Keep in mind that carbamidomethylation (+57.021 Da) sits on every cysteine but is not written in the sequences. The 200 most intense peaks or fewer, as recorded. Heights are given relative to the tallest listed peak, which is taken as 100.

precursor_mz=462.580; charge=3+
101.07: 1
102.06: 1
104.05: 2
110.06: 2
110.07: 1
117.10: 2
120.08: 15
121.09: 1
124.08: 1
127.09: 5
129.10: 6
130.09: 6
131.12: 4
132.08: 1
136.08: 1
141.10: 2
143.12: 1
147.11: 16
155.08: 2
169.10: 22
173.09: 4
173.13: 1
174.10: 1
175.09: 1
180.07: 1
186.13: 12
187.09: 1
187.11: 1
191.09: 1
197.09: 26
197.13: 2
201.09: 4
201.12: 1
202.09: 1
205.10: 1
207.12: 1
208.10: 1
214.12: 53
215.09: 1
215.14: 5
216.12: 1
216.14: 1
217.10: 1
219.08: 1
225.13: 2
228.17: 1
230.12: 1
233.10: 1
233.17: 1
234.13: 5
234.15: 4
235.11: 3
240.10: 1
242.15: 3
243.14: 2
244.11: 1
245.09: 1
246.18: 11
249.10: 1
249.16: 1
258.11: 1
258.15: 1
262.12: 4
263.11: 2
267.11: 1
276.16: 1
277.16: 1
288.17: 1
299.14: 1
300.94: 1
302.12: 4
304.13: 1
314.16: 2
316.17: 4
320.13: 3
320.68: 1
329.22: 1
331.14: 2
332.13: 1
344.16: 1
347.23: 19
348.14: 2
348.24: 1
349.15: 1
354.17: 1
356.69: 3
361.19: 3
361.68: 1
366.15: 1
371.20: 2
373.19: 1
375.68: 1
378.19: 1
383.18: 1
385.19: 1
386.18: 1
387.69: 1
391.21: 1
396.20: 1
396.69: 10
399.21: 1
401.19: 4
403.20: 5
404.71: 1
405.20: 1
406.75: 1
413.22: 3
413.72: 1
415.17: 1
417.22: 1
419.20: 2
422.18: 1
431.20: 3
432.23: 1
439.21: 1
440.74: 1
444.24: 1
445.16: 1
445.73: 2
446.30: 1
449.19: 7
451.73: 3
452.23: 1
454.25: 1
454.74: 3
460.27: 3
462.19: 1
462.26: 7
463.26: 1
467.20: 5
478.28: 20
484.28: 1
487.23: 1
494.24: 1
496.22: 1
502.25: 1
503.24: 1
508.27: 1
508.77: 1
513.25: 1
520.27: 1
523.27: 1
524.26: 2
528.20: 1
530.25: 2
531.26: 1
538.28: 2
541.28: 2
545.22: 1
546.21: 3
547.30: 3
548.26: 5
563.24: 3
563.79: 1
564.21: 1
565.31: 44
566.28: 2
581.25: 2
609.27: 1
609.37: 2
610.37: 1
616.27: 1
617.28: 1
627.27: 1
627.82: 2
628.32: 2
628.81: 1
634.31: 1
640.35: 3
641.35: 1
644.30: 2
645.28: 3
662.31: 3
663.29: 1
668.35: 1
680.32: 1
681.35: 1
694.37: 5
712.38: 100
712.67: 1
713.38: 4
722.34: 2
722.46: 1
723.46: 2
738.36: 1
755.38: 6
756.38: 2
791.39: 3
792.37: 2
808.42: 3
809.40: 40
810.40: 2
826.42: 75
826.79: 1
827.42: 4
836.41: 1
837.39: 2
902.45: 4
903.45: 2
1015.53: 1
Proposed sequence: LQELFDVQHEK
Posterior probability: 0.90
Calculated monoisotopic mass: 1384.6987 Da
Cleavages seen: 9 of 10
Measured neutral mass: 1384.718 Da
Stretches of unproven order: L1-Q2
Marked peaks: 101.07 [imm Q]; 102.06 [imm E]; 110.07 [imm H]; 120.08 [imm F]; 121.09 [imm F 13C]; 129.10 [y1-H2O]; 130.09 [y1-NH3]; 147.11 [y1]; 207.12 [y3^2+]; 225.13 [b2-NH3]; 242.15 [b2]; 258.15 [y2-H2O]; 276.16 [y2]; 320.68 [y5^2+]; 354.17 [b3-NH3]; 371.20 [b3]; 378.19 [y6^2+]; 413.22 [y3]; 451.73 [y7^2+]; 452.23 [y7^2+ 13C]; 484.28 [b4]; 508.27 [y8^2+]; 508.77 [y8^2+ 13C]; 523.27 [y4-H2O]; 524.26 [y4-NH3]; 541.28 [y4]; 563.79 [y9-H2O^2+]; 627.82 [y10-H2O^2+]; 628.32 [y10-H2O^2+ 13C]; 628.81 [y10-H2O^2+ 13C2]; 640.35 [y5]; 641.35 [y5 13C]; 738.36 [y6-NH3]; 755.38 [y6]; 756.38 [y6 13C]; 902.45 [y7]; 903.45 [y7 13C]; 1015.53 [y8]
Further peaks fit a co-eluting peptide: VNFSMTVK, 2+, precursor 463.25. Ions: 214.12 [b2]; 246.18 [y2]; 347.23 [y3]; 361.19 [b3]; 478.28 [y4]; 565.31 [y5]; 680.32 [b6]; 712.38 [y6]; 826.42 [y7]

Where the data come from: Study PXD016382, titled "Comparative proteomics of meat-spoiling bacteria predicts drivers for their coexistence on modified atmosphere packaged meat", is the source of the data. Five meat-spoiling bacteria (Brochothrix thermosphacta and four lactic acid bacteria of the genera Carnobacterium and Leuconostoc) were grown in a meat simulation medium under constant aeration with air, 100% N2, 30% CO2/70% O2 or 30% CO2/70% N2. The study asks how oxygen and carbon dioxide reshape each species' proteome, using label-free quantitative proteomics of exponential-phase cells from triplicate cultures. Conditions of this sample: material: bacterial cells; medium: meat simulation medium; time: exponential growth phase. Proteolysis was carried out with trypsin. Acquired on Q Exactive HF-X with HCD.